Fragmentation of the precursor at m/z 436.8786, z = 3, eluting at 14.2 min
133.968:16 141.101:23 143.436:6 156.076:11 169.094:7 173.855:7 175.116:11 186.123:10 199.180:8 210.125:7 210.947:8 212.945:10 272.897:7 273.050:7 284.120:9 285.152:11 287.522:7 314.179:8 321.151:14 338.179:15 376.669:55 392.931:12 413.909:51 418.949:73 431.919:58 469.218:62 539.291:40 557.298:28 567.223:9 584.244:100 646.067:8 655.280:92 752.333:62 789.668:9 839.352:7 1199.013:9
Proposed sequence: [Carbamidomethyl]-KQGVSPADMYR
Match confidence: 0.65
Alternative assignments: K[Carbamidomethyl]QGVSPADMYR, 0.20
Organism: Mus musculus
Matched peaks, taking the likeliest candidate: 141.101: internal PA-28, 169.094: internal PA, 175.116: y1, 186.123: b1, 284.120: internal PAD, 285.152: internal QGV, 314.179: b2, 321.151: y2-17, 338.179: y2, 376.669: y6^2+, 469.218: y3, 539.291: b5-18, 557.298: b5, 567.223: y4-17, 584.244: y4, 655.280: y5, 752.333: y6

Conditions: In terms of species, the sample is from Mus musculus. Conditions of this sample: strain: HEK293T (expression host); material: purified recombinant ADAMTSL2-Myc-6xHis protein. Protease: trypsin. Spectra were acquired by HCD fragmentation; the instrument was Q Exactive.